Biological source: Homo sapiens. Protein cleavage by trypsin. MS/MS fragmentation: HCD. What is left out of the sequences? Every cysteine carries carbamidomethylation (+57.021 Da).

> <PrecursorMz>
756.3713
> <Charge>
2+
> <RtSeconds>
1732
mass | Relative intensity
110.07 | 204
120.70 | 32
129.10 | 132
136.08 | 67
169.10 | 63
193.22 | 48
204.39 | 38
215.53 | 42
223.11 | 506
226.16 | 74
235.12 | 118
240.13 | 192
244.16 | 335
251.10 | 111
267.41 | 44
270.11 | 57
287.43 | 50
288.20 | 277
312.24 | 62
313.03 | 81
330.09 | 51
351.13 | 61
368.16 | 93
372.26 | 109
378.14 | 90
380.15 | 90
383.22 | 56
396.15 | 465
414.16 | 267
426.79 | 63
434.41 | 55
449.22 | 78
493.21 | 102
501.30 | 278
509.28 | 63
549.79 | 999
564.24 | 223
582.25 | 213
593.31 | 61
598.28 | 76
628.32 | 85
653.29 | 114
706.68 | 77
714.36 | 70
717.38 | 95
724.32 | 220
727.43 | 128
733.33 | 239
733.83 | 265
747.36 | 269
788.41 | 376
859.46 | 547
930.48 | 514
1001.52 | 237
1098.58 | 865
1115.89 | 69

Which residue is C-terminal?
K = lysine.

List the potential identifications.
[Gln->pyro-Glu]-QGTGSPAAAATDEKPK (99%)

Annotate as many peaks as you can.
[(549.79, "y11^2+"), (1098.58, "y11"), (859.46, "y8"), (930.48, "y9"), (396.15, "b5-18"), (788.41, "y7"), (244.16, "y2"), (501.30, "y4"), (747.36, "parent-18^2+"), (414.16, "b5"), (1001.52, "y10"), (564.24, "b7-18"), (724.32, "b9"), (582.25, "b7"), (240.13, "int. PAA"), (129.10, "y1-18"), (653.29, "b8"), (372.26, "y3"), (493.21, "b6-18"), (717.38, "y6"), (226.16, "y2-18"), (169.10, "int. PA"), (593.31, "y12^2+"), (270.11, "b3")]

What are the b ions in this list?
b3, b5, b7, b8 and b9.

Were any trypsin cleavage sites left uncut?
None present.

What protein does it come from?
Zinc finger protein ZFPM1 (ZFPM1, Q8IX07), residues 268 to 283.

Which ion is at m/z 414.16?
The ion observed at m/z 414.16 is b5. It represents the first 5 residues (QGTGS), charge 1+.